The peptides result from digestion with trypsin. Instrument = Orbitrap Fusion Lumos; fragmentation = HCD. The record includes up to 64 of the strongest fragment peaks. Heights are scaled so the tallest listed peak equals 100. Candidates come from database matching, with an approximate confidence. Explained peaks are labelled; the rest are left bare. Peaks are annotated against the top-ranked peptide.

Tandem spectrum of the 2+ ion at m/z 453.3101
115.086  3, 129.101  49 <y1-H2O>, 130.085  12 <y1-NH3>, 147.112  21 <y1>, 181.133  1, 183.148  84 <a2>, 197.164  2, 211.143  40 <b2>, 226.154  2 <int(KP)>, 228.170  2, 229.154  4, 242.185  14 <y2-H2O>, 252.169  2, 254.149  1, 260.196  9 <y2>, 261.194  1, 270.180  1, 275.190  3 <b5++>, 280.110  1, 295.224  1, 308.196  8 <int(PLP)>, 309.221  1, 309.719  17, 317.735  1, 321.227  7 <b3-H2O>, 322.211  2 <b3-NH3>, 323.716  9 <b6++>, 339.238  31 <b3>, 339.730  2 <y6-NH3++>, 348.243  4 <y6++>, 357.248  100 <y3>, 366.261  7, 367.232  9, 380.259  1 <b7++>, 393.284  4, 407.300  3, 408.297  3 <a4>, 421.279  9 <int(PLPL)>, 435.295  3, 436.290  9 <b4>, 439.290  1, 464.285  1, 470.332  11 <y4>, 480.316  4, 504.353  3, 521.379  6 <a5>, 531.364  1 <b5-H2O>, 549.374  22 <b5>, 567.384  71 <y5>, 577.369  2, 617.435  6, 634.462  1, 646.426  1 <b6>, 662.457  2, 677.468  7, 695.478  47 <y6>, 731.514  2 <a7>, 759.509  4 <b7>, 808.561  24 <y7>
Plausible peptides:
- PLKPLPLK 99%
Molecular formula: C45H80N10O9; Calculated mass: 904.6110 Da; Error: -5.9 ppm; Intensity explained: 87%; Observed mass: 904.606 Da; Residues the ladder does not order: none